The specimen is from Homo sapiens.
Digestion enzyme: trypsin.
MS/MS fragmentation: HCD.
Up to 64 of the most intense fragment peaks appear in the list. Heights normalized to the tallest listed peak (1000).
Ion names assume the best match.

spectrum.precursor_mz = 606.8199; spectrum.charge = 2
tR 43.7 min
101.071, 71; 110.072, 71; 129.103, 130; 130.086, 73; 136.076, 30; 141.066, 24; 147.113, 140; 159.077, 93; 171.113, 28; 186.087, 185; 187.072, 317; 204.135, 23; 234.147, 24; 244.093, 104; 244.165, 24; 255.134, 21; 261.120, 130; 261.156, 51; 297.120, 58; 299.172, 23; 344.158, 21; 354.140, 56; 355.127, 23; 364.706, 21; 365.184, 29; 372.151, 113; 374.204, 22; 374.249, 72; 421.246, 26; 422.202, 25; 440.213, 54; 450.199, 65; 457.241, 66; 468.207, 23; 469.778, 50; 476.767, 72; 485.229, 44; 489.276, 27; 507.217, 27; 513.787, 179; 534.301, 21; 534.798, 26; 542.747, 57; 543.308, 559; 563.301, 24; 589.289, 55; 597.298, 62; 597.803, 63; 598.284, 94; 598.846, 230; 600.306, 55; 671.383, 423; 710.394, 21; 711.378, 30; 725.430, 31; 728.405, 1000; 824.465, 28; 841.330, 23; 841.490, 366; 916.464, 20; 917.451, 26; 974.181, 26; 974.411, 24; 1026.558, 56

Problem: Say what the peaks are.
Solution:
ion	m/z
y7	728.405
y6	671.383
y8	841.490
b2	187.072
int(GQ)	186.087
y10^2+	513.787
y1	147.113
y1-H2O	129.103
b4	372.151
b3	244.093
a2	159.077
y1-NH3	130.086
y3	374.249
y9-NH3^2+	476.767
immonium Q	101.071
y10	1026.558
b4-H2O	354.140
y7-NH3	711.378
int(LG)	171.113
y8-NH3	824.465
y8^2+	421.246
int(GQL)	299.172
b4-NH3	355.127
b5-NH3	468.207
a4	344.158
y7-H2O	710.394
y7^2+	364.706

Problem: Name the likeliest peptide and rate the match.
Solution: GEGQLGPAERAK (0.99)

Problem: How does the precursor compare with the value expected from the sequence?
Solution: The error is -0.5 ppm, given a calculated m/z of 606.8202.

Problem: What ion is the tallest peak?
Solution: What appears at m/z 728.405 is y7, namely the last 7 residues (GPAERAK), charge 1+.